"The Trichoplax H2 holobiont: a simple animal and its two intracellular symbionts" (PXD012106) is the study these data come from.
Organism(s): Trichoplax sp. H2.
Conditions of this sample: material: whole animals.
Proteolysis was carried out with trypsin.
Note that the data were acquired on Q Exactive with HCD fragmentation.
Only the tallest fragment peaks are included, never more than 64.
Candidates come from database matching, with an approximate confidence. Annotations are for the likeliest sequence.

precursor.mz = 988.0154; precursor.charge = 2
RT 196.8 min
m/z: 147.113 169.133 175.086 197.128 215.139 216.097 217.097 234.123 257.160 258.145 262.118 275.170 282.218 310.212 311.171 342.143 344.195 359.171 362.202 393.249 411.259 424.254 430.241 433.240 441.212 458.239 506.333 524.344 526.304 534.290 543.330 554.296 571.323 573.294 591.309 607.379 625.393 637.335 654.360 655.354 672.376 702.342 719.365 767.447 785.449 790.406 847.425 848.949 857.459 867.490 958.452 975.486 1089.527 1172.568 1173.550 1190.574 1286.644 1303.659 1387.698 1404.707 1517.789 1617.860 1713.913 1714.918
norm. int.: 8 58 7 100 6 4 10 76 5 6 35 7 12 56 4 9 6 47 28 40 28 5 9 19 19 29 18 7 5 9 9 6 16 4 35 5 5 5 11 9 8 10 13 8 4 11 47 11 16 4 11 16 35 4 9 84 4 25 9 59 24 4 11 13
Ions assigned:
ion	m/z
int. PV	197.13
y12	1190.57
a2	234.12
y14	1404.71
int. PV-CO	169.13
int. PVI	310.21
b3	359.17
y9	847.43
y6	591.31
b2	262.12
y11	1089.53
b4	458.24
int. PVIT	411.26
y3	362.20
y13	1303.66
y15	1517.79
b4-NH3	441.21
y4	433.24
y10	975.49
b5	571.32
y17²⁺	857.46
y17 isotope	1714.92
y7	719.37
y8	790.41
y10-NH3	958.45
b6-H2O	654.36
y17	1713.91
y17-NH3²⁺	848.95
y7-NH3	702.34
b3-NH3	342.14
y12-NH3	1173.55
y5	534.29
a5	543.33
a4	430.24
y1	147.11
b7-H2O	767.45
b6	672.38
int. PVITI	524.34
y2	275.17
b5-NH3	554.30
y2-NH3	258.15
int. IT	215.14
y3-H2O	344.20
int. PVITIT	625.39
y2-H2O	257.16
y12-H2O	1172.57
b7	785.45
y6-H2O	573.29
y13-NH3	1286.64
int. TN	216.10
Proposed peptides:
* NFPVITITNQGAQGTASQK (prob. 99%)
Elemental formula: C85H139N25O29
Calculated monoisotopic mass: 1974.0171 Da
Mass error: -0.4 ppm
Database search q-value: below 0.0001
Source protein: Aminopeptidase (TRIADDRAFT_36517, B3S7T8)
Residues: 460-478